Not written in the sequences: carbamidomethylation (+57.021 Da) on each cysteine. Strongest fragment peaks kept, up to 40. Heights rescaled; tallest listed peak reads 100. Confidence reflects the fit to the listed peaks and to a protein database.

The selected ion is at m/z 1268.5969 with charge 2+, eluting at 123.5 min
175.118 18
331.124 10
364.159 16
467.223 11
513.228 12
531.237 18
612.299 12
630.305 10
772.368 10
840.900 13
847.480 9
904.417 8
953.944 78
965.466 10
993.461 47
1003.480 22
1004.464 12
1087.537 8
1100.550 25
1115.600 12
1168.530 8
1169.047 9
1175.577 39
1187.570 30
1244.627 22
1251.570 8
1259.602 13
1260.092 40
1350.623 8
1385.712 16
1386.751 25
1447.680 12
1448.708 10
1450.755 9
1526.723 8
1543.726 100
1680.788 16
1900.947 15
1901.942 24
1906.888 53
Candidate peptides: {"SISNEVPEHPCVSPVSNHVYER": "very high"}
Mods: only the fixed ones; Formula: C108H166N32O37S; Monoisotopic mass: 2535.1812 Da; Precursor error: -0.8 ppm; Protein match: Pre-mRNA-processing factor 19 (PRPF19, Q9UMS4); Protein positions: 6-27; Species: Homo sapiens; Stretches of unproven order: S1-I2, S3-E5, P7-E8, P10-V12, S16-V19, Y20-E21
Annotated peaks: {"175.12": "y1", "467.22": "y3", "904.42": "y7", "1003.48": "y8", "1100.55": "y9", "1187.57": "y10", "1543.73": "y13", "772.37": "y13^2", "1680.79": "y14", "840.90": "y14^2", "1906.89": "y16", "953.94": "y16^2", "1168.53": "y20^2", "531.24": "b5", "630.31": "b6", "993.46": "b9", "1526.72": "y13-NH3", "513.23": "b5-H2O", "612.30": "b6-H2O", "965.47": "a9", "1259.60": "p-H2O^2", "1260.09": "p-NH3^2", "331.12": "int(SNE)", "364.16": "int(PEH)"}

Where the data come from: The sample originates from Homo sapiens. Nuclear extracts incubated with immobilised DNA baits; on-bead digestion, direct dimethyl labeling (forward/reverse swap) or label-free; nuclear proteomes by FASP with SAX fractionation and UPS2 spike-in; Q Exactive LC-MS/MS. Frag. method: HCD.